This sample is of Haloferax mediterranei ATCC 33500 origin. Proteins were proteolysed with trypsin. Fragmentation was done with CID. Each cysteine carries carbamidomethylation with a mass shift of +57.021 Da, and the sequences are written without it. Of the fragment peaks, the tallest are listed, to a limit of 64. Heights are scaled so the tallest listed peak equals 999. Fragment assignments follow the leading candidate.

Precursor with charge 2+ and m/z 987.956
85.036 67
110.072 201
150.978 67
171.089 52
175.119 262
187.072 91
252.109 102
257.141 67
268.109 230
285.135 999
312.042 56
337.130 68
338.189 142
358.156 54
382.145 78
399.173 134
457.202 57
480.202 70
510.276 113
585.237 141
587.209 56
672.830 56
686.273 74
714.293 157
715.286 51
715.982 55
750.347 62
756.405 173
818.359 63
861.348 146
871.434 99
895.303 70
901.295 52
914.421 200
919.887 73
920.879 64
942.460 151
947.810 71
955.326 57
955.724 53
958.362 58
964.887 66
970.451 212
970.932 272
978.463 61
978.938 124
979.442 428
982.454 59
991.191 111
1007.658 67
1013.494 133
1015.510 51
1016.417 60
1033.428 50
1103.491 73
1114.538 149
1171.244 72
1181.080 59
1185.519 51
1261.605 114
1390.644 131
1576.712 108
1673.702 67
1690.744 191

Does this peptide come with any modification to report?
No, none to report.

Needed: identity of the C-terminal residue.
R = arginine.

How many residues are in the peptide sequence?
The peptide is 17 residues long.

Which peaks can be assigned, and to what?
y1 +R	175.119
y2 +Y	338.189
y4 +AT	510.276
y6 +FV	756.405
y7 +D	871.434
y8 +A	942.460
y9 +A	1013.494
y10 +T	1114.538
y11 +F	1261.605
y12 +E	1390.644
y14 +GE	1576.712
y15 +N	1690.744
y16 2+ +H	914.421
b2 +FH	285.135
b3 +N	399.173
b5 +GE	585.237
b6 +E	714.293
b7 +F	861.348
b9 +TA	1033.428
y15-NH3	1673.702
b3-NH3	382.145
b9-NH3	1016.417
a2	257.141
precursor-H2O 2+	978.938
precursor-NH3 2+	979.442
int GE	187.072
int HN	252.109
immonium H	110.072

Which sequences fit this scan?
FHNGEEFTAADFVATYR
Estimated confidence: firm

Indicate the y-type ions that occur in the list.
y1, y2, y4, y6, y7, y8, y9, y10, y11, y12, y14, y15 and y16.

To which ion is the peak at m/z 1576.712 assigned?
The ion at m/z 1576.712 is y14, corresponding to the last 14 residues (GEEFTAADFVATYR), charge 1+.

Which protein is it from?
ABC transporter substrate-binding protein (oppA, I3R270), residues 131 to 147.